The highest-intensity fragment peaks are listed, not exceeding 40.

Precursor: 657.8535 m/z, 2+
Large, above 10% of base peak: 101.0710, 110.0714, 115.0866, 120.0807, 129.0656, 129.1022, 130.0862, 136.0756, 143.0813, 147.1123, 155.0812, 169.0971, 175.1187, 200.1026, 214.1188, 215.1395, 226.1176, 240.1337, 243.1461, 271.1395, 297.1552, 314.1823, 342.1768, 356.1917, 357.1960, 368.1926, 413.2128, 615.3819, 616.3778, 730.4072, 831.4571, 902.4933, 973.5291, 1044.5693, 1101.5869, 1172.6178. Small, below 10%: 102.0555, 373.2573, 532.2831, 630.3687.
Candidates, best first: {"AAAGAAATDLEVVR": "very high"}
Modified residues: none
Molecular formula: C55H95N17O20
Calculated monoisotopic mass: 1313.6939 Da
Share of listed intensity explained: 70%
Cleavages seen: 10 of 13
Protein match: GPI-anchor transamidase component PIGS (Pigs, Q6PD26)
Species: Mus musculus
Order not fixed by the main ion series: L10-E11
Fragment assignments: 101.0710 int(AG-CO) | 102.0555 Imm-E | 115.0866 a2 | 129.0656 int(AG) | 143.0813 b2 | 175.1187 y1 | 200.1026 int(AAG) | 214.1188 b3 | 243.1461 a4 | 271.1395 b4 | 314.1823 a5 | 342.1768 b5 | 373.2573 y3 | 413.2128 b6 | 615.3819 y5 | 730.4072 y6 | 831.4571 y7 | 902.4933 y8 | 973.5291 y9 | 1044.5693 y10 | 1101.5869 y11 | 1172.6178 y12

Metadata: The sample was sourced from Mus musculus. The digesting enzyme was trypsin. Run on Q Exactive Plus, fragmented with HCD.